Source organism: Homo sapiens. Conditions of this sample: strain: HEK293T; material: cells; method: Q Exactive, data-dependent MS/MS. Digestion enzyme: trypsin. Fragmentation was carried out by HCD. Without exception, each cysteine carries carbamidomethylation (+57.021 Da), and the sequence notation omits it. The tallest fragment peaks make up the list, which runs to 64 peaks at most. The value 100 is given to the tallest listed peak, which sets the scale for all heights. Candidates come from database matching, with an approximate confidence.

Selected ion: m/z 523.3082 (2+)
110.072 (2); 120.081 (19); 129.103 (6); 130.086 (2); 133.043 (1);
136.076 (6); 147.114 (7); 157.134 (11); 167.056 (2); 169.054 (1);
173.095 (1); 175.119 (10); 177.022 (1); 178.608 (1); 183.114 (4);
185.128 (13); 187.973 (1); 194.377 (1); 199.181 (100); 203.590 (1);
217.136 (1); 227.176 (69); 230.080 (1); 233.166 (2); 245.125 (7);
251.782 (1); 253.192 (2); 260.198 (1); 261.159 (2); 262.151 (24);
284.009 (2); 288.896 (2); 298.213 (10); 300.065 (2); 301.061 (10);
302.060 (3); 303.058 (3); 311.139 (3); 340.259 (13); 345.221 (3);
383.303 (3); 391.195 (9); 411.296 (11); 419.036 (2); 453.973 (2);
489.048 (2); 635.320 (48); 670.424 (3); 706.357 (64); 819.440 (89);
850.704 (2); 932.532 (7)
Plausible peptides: {"LLLALMESR": 0.60, "LLLAIMESR": 0.35}
Ions assigned (first sequence): 199.181 a(2); 819.440 y(7); 227.176 b(2); 706.357 y(6); 635.320 y(5); 262.151 y(2); 185.128 int(LA); 340.259 b(3); 157.134 int(LA-CO); 411.296 b(4); 175.119 y(1); 298.213 int(LLA); 391.195 y(3); 932.532 y(8); 245.125 y(2)-NH3; 383.303 a(4)